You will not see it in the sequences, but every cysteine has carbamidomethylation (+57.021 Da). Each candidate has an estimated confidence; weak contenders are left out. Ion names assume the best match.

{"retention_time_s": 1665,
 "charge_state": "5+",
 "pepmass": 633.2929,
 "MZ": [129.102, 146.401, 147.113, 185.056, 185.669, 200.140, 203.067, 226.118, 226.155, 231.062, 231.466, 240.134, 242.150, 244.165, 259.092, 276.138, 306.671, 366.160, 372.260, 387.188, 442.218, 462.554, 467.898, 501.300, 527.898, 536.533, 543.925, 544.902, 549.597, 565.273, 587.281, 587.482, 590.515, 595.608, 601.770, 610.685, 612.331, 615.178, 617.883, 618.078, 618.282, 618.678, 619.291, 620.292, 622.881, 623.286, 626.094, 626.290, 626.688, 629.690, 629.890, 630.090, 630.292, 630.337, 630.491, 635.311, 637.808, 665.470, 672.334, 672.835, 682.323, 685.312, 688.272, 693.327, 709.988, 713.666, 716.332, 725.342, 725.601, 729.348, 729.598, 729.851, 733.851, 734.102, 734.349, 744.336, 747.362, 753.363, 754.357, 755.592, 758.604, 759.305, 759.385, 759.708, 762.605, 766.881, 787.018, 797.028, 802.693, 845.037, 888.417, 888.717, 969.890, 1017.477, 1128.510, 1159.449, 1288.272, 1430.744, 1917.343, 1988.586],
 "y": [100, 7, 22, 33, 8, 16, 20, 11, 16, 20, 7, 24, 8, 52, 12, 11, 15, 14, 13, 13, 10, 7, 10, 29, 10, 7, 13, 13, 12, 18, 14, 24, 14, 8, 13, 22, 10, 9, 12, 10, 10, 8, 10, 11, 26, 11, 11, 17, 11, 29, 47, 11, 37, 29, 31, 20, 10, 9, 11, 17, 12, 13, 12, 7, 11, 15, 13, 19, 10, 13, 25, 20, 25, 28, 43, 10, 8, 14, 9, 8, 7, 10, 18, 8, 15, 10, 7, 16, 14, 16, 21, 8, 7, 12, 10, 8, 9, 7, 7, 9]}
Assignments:
147.113	y1 +K
244.165	y2 +P
372.260	y3 +K
501.300	y4 +E
630.337	y5 +E
759.385	y6 +E
888.417	y7 +E
1017.477	y8 +E
637.808	y10++ +KE
549.597	y13+++ +DKE
635.311	y15+++ +KE
587.281	y23^5
231.062	b2 +N[+0.9840]D
688.272	b5 +WRD
759.305	b6 +A
845.037	b20+++
129.102	y1-H2O
226.155	y2-H2O
242.150	y4-H2O++
612.331	y5-H2O
306.671	y5-H2O++
1128.510	y9-H2O
693.327	y11-H2O++
685.312	b11-H2O++
203.067	a2
629.690	prec-H2O^5
629.890	prec-NH3^5
387.188	int. EKE
587.482	y23^5 iso1
630.090	prec-NH3^5 iso1
630.292	prec-NH3^5 iso2
630.491	prec-NH3^5 iso3
Assignment: N[+0.9840]DWRDAEENKKEDKEKEEEEEEKPK
Estimated confidence: almost certain
Runners-up: none close
Theoretical neutral mass: 3161.4273 Da; Bond coverage: 14 of 24; From protein: Caldesmon (CALD1, Q05682); Taxon: Homo sapiens; Observed mass: 3161.428 Da

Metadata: Source species: Homo sapiens. Digest: trypsin. Fragmentation method: HCD.